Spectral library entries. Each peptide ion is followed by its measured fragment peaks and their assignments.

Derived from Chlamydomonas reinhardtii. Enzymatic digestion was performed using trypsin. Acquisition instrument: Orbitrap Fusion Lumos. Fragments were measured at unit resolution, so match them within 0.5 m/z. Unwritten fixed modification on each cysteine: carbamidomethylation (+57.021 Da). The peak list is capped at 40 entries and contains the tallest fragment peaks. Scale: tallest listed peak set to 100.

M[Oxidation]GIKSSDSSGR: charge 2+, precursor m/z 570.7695
145.10:41;175.19:11 <y1>;189.09:10;
379.72:57;380.26:38;380.76:10;
402.61:8;406.16:24 <y4>;411.24:9;
420.17:8;442.22:9;443.20:7;
456.11:11;457.16:8;462.42:9;
464.64:8;465.62:9;468.64:7 <y9 2+>;
469.68:7;470.22:12;471.13:9;
471.64:8;483.00:9;484.15:7;
485.29:10;486.12:8;496.78:8;
497.69:8;501.78:7;505.17:7;
521.29:7 <y5>;561.75:7 <precursor-H2O 2+>;608.35:19 <y6>;
609.23:10 <y6 isotope>;677.29:9 <y7-H2O>;695.32:100 <y7>;
696.28:17 <y7 isotope>;804.36:10 <b8-H2O>;839.44:30;
840.37:11
Estimated probability: 99%